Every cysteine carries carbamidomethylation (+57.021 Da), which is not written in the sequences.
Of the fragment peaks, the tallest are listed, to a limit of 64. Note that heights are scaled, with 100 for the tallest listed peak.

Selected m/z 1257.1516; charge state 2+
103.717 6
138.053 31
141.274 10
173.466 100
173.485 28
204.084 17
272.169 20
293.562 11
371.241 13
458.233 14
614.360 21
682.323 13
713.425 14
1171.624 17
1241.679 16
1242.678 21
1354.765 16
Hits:
1. WNSLTNQIDSIATENLVGSVVPR	90%
Modified residues: none; Chemical formula: C109H177N31O37; Monoisotopic mass: 2512.2922 Da; Precursor mass error: -1.4 ppm; Cleavages seen: 6 of 22; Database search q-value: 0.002; Protein: Regucalcin (ROHU_015590, A0A498NNC6); Location: 42-64; Neutral mass: 2512.289 Da; Order taken from the database: W1-S10, A12-L16, G18-V20, P22-R23
Ion assignments:
y2: 272.17
y3: 371.24
y6: 614.36
y7: 713.43
y12: 1241.68
y13: 1354.77
y12 isotope: 1242.68

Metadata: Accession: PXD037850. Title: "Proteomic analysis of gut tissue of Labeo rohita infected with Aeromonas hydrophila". The origin of the sample is Labeo rohita. Recorded for this sample: material: intestine tissue; treatment: vehicle (PBS injection); time: 48 hours post infection. Digestion protease: trypsin. These are HCD spectra acquired on Orbitrap Fusion.